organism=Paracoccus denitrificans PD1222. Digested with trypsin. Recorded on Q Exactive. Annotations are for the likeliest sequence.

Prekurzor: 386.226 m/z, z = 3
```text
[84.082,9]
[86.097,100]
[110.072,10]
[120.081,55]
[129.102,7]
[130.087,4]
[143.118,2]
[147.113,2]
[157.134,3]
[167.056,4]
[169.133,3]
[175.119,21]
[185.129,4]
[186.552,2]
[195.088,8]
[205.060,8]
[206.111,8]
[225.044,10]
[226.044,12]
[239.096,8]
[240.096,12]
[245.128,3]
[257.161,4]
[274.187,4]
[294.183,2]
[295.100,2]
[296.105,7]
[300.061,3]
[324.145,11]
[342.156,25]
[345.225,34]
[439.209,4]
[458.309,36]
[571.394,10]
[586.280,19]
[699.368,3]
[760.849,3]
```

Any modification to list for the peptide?
No, nothing to report.

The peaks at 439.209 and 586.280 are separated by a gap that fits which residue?
Here the gap is 147.071, a match for phenylalanine (F) with its residue mass of 147.068.

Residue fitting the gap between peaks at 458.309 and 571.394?
Subtraction gives 113.085, which matches the residue mass of leucine or isoleucine (L/I) (113.084).

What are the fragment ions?
175.119: y(1) +R
274.187: y(2) +V
345.225: y(3) +A
458.309: y(4) +I
571.394: y(5) +I
195.088: b(2) +HG
342.156: b(3) +F
439.209: b(4) +P
586.280: b(5) +F
699.368: b(6) +I
257.161: y(2)-NH3
324.145: b(3)-H2O
157.134: internal IA-CO
185.129: internal IA
245.128: internal FP
86.097: imm(L/I)
110.072: imm(H)
120.081: imm(F)

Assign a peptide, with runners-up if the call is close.
HGFPFIIAVR, probability 0.99

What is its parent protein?
Chitooligosaccharide deacetylase (Pden_3795, A1B8L7), residues 416 to 425.

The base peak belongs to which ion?
The signal at m/z 86.097 corresponds to imm(L/I), namely the immonium ion of leucine or isoleucine.

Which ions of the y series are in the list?
y1, y2, y3, y4 and y5.